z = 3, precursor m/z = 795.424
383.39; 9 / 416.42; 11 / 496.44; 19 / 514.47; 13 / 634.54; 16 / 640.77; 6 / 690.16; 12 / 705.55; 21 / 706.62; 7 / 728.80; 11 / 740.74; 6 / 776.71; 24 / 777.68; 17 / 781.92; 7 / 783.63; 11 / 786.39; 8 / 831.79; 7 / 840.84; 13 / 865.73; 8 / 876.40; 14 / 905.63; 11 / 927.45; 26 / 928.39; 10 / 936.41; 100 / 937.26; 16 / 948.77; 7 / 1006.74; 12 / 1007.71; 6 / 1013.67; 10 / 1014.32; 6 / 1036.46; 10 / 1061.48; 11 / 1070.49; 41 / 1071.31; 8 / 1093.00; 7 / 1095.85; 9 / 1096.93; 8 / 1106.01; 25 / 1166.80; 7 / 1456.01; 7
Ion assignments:
b4-H2O 383.39
y4 416.42
b5-H2O 496.44
b5 514.47
y5 634.54
b13(2+) 640.77
b14(2+) 690.16
y6 705.55
y6 13C 706.62
b15(2+) 740.74
y7 776.71
b17-H2O(2+) 831.79
b17(2+) 840.84
b18(2+) 876.40
y8 905.63
y18(2+) 936.41
b10-H2O 948.77
y9 1006.74
y9 13C 1007.71
b20(2+) 1013.67
y20(2+) 1036.46
b21-H2O(2+) 1061.48
b21(2+) 1070.49
y21(2+) 1093.00
b11 1095.85
b22(2+) 1106.01
Candidate sequences: {"TVISIPNGPSELAVTEAAW[+31.9898]GLAR": "90%"}
Modifications: dioxidation on W19
Molecular formula: C105H170N28O35
Calculated mass: 2383.2383 Da
Cleavages seen: 14 of 22
Organism: Selaginella moellendorffii
Measured neutral mass: 2383.250 Da

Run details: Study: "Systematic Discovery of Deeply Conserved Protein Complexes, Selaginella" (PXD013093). The sample is from Selaginella moellendorffii. Experimental condition: run type: fraction series; material: green tissue; extract: native protein extract, size exclusion chromatography; fraction: SEC fraction 20. Digestion was done with trypsin. What were the spectra measured on? Orbitrap Fusion Lumos. Low-resolution MS/MS; allow 0.5 m/z on fragment masses.